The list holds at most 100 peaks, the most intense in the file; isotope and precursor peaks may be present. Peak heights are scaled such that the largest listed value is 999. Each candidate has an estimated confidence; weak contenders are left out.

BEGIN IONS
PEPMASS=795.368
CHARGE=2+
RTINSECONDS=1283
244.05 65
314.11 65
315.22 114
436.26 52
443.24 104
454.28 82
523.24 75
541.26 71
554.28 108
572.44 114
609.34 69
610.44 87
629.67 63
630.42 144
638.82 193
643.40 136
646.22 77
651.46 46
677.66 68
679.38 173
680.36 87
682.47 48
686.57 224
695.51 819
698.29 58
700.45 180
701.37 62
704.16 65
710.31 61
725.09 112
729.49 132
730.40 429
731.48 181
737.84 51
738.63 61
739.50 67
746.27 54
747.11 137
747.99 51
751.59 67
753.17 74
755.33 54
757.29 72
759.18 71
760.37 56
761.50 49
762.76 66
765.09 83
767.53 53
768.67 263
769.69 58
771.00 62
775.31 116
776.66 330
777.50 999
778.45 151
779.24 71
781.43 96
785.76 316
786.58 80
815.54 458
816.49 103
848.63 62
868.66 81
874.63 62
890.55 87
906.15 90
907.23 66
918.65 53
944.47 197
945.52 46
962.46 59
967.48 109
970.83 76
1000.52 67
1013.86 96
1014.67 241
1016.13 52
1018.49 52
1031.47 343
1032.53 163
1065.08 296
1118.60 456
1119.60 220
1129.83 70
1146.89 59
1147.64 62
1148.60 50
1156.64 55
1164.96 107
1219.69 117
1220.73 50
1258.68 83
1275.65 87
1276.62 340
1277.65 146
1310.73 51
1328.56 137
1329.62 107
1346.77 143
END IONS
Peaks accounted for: 315.22 -> y3; 443.24 -> y4; 572.44 -> y5; 643.40 -> y6; 700.45 -> y7; 815.54 -> y8; 944.47 -> y9; 1031.47 -> y10; 1118.60 -> y11; 1219.69 -> y12; 610.44 -> y12(2+); 1276.62 -> y13; 638.82 -> y13(2+); 695.51 -> y14(2+); 314.11 -> b3; 775.31 -> b8; 890.55 -> b9; 1018.49 -> b11; 1147.64 -> b12; 1275.65 -> b13; 1346.77 -> b14; 554.28 -> y5-H2O; 682.47 -> y7-H2O; 686.57 -> y14-H2O(2+); 454.28 -> b5-H2O; 541.26 -> b6-H2O; 1000.52 -> b11-H2O; 1328.56 -> b14-H2O; 1258.68 -> b13-NH3 or y13-H2O; 701.37 -> y7 iso1; 816.49 -> y8 iso1; 945.52 -> y9 iso1; 1032.53 -> y10 iso1; 1119.60 -> y11 iso1; 1148.60 -> b12 iso1; 1220.73 -> y12 iso1; 1277.65 -> y13 iso1
First choice: EAIGTSSEN(deam)GAEQAPK
Confidence: 0.99
Other contenders: none
Modifications: deamidation on N9; Chemical formula: C64H104N18O29; Explained intensity: 45%; Cleavages seen: 13 of 15; Neutral mass: 1588.721 Da; Stretches of unproven order: E1-A2, P15-K16

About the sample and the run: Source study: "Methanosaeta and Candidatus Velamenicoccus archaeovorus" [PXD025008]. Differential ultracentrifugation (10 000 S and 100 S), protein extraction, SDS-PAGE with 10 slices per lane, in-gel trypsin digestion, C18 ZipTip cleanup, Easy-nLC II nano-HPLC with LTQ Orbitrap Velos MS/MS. Conditions of this sample: run type: fraction series; organism: Methanosaeta and Candidatus Velamenicoccus archaeovorus (enrichment culture); material: cells; medium: methanogenic medium with limonene as carbon source; fraction: gel slice 10. The digest was prepared with trypsin. Which instrument and fragmentation? LTQ Orbitrap Velos and CID. MS2 resolution: low (0.5 m/z tolerance).